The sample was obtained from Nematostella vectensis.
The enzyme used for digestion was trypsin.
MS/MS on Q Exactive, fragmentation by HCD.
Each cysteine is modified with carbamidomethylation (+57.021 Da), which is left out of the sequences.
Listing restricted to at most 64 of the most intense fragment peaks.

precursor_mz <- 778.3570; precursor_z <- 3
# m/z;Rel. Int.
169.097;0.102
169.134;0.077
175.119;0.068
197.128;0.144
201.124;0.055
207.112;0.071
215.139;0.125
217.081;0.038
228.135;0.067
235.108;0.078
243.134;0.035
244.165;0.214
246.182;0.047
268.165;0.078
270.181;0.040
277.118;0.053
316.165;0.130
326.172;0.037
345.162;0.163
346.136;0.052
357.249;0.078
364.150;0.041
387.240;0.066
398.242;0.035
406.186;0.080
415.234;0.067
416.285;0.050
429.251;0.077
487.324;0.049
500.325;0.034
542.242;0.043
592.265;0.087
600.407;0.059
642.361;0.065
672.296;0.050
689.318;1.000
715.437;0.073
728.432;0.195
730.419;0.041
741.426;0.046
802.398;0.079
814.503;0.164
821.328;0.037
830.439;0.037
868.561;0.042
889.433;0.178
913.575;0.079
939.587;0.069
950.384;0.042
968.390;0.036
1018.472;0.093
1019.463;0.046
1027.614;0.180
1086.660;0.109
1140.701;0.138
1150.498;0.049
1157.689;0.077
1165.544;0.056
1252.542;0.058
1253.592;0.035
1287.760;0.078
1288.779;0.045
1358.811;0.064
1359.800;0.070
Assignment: EITDTCTFLSFESLPWACR
Chance of being right: 0.99
Elemental formula: C103H153N25O33S2; Monoisotopic mass: 2332.0504 Da; Backbone bonds with an ion: 11 of 18; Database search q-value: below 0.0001; Source protein: Opine dehydrogenase domain-containing protein (NEMVEDRAFT_v1g179381, A7RLH1); Position in protein: 134-152; Neutral mass: 2332.049 Da
Peak annotations:
* 175.119 = y1
* 406.186 = y3
* 592.265 = y4
* 689.318 = y5
* 345.162 = y5²⁺
* 802.398 = y6
* 889.433 = y7
* 1018.472 = y8
* 1165.544 = y9
* 243.134 = b2
* 821.328 = b7
* 968.390 = b8
* 672.296 = y5-NH3
* 326.172 = b3-H2O
* 542.242 = b5-H2O
* 950.384 = b8-H2O
* 1150.498 = b10-H2O
* 215.139 = a2
* 364.150 = int(SFE)